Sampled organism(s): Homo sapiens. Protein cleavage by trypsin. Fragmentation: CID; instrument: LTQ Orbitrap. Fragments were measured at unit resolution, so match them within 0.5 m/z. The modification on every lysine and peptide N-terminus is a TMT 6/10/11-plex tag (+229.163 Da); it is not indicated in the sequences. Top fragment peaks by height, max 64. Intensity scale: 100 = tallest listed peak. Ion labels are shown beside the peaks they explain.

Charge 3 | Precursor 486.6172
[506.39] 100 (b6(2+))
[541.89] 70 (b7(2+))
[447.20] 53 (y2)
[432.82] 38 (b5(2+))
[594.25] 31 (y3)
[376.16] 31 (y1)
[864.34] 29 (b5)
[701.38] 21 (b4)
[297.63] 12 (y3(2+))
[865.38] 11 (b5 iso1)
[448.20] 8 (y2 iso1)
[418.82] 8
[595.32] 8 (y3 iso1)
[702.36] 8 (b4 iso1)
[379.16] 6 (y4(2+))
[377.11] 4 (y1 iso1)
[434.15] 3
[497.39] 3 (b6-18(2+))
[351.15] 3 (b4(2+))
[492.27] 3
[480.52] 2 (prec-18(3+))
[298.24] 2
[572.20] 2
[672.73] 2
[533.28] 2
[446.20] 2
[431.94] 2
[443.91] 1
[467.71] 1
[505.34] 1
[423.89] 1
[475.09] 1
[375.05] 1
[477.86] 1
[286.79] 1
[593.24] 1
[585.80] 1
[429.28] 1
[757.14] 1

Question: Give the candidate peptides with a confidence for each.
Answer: TIQEYFAK - 99%

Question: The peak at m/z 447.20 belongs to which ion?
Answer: At m/z 447.20: y2, corresponding to the last 2 residues (AK), charge 1+.

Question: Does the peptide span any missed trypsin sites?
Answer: Zero.